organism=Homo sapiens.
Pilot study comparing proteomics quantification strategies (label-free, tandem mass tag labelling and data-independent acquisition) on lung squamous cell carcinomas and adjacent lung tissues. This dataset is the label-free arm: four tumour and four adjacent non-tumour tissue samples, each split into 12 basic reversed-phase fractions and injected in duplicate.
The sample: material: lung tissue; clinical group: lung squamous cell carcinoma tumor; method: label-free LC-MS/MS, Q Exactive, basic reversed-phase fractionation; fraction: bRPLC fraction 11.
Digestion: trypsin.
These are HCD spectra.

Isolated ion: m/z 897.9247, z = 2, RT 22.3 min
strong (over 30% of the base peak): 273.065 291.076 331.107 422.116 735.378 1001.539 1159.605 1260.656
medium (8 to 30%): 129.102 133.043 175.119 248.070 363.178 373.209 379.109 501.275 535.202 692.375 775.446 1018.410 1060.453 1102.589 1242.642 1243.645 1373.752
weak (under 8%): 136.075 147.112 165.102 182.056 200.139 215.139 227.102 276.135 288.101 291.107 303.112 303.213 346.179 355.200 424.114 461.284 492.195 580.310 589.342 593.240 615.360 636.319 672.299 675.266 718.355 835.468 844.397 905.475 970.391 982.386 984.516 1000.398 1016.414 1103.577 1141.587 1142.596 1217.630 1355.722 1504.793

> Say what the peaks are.
* 175.119 = y1 +R
* 303.213 = y2 +K
* 461.284 = y4 +SA
* 589.342 = y5 +Q
* 775.446 = y7 +SV
* 1001.539 = y9 +PE
* 501.275 = y9++
* 1102.589 = y10 +T
* 1159.605 = y11 +G
* 580.310 = y11++
* 1260.656 = y12 +T
* 1373.752 = y13 +L
* 1504.793 = y14 +M
* 291.076 = b2 +[Carbamyl]-SC[Carbamidomethyl]
* 422.116 = b3 +M
* 535.202 = b4 +L
* 984.516 = y9-NH3
* 1141.587 = y11-H2O
* 1142.596 = y11-NH3
* 1242.642 = y12-H2O
* 1243.645 = y12-NH3
* 1355.722 = y13-H2O
* 273.065 = b2-H2O
* 675.266 = b6-H2O
* 200.139 = AK internal
* 215.139 = LT internal
* 227.102 = PE internal
* 346.179 = MLT internal
* 373.209 = LTGT internal
* 133.043 = C(cam) immonium

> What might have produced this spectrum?
[Carbamyl]-SC[Carbamidomethyl]MLTGTPESVQSAKR (high, 99%)